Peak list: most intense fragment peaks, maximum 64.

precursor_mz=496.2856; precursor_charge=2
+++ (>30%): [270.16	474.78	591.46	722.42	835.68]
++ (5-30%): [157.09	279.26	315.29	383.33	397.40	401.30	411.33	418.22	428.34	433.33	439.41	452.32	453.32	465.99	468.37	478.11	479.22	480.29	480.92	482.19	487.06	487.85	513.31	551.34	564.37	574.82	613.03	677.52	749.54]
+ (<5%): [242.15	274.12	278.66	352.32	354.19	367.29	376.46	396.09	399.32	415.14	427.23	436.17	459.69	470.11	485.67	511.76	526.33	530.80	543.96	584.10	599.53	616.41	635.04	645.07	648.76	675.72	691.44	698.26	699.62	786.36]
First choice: (carb)-LLMYLPAK
Conf.: 85%
Not ruled out: something else, probability 15%
Theoretical neutral mass: 990.5572 Da
Precursor error: -0.6 ppm
Matched intensity: 47%
Protein's organism: Bacillus subtilis
Order not shown by the fragments: P6-K8
Peak annotations: b1 (157.09); b2 (270.16); y3 (315.29); b3-H2O (383.33); b3 (401.30); y4-NH3 (411.33); y4 (428.34); b4 (564.37); y5 (591.46); b5 (677.52); y6 (722.42); y7 (835.68)

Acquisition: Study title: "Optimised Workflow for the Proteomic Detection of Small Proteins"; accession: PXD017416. The sample under study is from Bacillus subtilis subsp. subtilis str. 168. Digestion of the proteins employed trypsin. Fragmentation mode: CID. Expect fragment mass errors of up to 0.5 m/z.